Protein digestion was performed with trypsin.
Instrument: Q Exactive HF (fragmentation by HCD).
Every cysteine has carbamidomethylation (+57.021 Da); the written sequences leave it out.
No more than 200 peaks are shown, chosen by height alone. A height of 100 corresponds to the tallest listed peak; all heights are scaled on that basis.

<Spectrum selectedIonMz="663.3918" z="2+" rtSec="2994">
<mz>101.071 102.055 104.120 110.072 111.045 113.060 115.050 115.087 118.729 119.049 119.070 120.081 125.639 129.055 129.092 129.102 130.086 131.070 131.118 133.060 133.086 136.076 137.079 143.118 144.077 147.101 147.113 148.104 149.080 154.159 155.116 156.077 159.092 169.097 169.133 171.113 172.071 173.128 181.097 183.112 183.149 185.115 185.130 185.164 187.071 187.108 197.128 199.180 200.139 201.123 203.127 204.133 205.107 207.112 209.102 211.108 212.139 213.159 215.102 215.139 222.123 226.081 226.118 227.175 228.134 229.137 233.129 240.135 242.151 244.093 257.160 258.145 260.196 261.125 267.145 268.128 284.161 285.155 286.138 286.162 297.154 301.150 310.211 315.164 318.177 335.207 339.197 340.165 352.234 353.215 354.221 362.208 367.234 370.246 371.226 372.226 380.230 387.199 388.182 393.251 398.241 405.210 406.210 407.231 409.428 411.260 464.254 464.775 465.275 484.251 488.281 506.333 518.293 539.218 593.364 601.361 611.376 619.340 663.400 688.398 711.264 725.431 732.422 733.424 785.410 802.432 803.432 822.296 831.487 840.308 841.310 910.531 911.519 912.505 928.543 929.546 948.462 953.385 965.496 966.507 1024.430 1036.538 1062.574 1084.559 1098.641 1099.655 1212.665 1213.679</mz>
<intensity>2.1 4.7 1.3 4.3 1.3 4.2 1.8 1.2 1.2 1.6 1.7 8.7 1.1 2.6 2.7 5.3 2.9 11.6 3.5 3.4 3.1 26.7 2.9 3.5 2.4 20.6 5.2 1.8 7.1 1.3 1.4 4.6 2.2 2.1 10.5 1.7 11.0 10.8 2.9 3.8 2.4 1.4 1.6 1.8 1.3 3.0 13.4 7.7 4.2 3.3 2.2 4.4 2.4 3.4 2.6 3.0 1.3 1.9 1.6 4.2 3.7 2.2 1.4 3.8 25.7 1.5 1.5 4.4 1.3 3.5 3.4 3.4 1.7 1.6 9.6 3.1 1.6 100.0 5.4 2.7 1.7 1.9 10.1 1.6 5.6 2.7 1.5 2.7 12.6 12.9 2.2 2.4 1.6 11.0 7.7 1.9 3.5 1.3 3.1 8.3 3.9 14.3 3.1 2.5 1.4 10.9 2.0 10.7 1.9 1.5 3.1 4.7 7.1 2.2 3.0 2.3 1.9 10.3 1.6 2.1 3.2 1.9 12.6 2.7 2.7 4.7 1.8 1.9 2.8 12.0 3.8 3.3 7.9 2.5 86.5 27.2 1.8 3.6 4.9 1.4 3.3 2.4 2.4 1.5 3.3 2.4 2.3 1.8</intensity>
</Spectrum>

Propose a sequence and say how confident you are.
INGIPVLTISNGK, probability 99%

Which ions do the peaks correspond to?
y1	147.113
y2	204.133
y3	318.177
y4	405.210
y5	518.293
y6	619.340
y7	732.422
y8	831.487
y9	928.543
y9²⁺	464.775
y11	1098.641
b2	228.134
b3	285.155
b4	398.241
y1-H2O	129.102
y1-NH3	130.086
y2-NH3	187.108
y3-NH3	301.150
y4-H2O	387.199
y4-NH3	388.182
y9-H2O	910.531
y9-NH3	911.519
b2-NH3	211.108
b3-H2O	267.145
b3-NH3	268.128
b4-H2O	380.230
a2	200.139
a3	257.160
a4	370.246
int(GI-CO)	143.118
int(NG-CO)	144.077
int(PV-CO)	169.133
int(GI)	171.113
int(NG)	172.071
int(IS-CO)	173.128
int(IS-H2O)	183.112
int(VL-CO)	185.164
int(PV)	197.128
int(IS)	201.123
int(VL)	213.159
int(LT)	215.139
int(ISN-H2O)	297.154
int(IPV)	310.211
int(ISN)	315.164
int(GIPV)	367.234
int(PVLT)	411.260
int(PVLTIS)	611.376
b2 iso1	229.137
y4 iso1	406.210
y9²⁺ iso1	465.275
y7 iso1	733.424
y9 iso1	929.546

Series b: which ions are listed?
b2, b3 and b4.